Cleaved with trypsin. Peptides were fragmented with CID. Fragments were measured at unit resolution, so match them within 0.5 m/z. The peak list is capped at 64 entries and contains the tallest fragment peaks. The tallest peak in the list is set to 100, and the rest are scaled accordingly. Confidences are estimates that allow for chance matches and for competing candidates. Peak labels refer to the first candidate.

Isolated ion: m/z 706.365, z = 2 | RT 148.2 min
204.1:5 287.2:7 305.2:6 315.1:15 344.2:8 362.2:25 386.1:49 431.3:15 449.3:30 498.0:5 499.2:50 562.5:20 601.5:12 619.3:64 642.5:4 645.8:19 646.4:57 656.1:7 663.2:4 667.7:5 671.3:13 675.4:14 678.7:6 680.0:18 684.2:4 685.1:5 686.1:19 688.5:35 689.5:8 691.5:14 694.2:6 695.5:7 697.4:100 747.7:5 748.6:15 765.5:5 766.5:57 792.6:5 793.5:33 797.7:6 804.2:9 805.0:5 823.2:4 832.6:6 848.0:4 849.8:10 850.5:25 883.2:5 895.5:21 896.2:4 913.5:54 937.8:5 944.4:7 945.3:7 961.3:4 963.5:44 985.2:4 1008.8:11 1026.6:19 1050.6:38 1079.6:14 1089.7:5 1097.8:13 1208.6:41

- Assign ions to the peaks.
  y2: 204.1
y3: 305.2
y4: 362.2
y5: 449.3
y6: 562.5
y7: 619.3
y8: 766.5
y9: 913.5
y10: 1026.6
y11: 1097.8
b3: 315.1
b4: 386.1
b5: 499.2
b6: 646.4
b7: 793.5
b8: 850.5
b9: 963.5
b10: 1050.6
b12: 1208.6
y4-18: 344.2
y5-18: 431.3
y9-18: 895.5
b8-18: 832.6
y11-18 or a11: 1079.6
parent-18(2+): 697.4

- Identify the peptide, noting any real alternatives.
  {"(+43.01)-GDVALFFGLSGTGK": 0.90}